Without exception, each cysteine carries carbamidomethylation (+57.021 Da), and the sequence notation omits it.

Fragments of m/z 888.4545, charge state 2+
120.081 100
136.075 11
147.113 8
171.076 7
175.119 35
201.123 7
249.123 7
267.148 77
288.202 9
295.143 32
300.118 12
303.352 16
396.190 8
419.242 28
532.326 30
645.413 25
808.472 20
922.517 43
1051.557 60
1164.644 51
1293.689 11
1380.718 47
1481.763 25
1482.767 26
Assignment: FFTSELENYLLMLR - confident, 99%
Elemental formula: C83H126N18O23S | Bond coverage: 12 of 13 | Precursor neutral mass: 1774.894 Da | Order not fixed by the main ion series: none
Fragment matches: 120.081 Imm-F, 136.075 Imm-Y, 175.119 y1+, 249.123 internal-FT, 267.148 a2+, 288.202 y2+, 295.143 b2+, 396.190 b3+, 419.242 y3+, 532.326 y4+, 645.413 y5+, 808.472 y6+, 922.517 y7+, 1051.557 y8+, 1164.644 y9+, 1293.689 y10+, 1380.718 y11+, 1481.763 y12+, 1482.767 y12+ iso1

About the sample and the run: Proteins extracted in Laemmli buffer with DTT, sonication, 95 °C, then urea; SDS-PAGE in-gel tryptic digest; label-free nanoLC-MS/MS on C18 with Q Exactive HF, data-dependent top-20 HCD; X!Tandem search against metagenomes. The sample: organism: microbial mat metagenome (Epsilon- and Gammaproteobacteria); material: filamentous microbial biofilm; setting: shallow-water marine gas vent, about 3 m depth; extract: total protein, Laemmli buffer and urea, in-gel trypsin digest; method: label-free nanoLC-MS/MS, C18, Q Exactive HF, data-dependent acquisition. Cleavage enzyme: trypsin.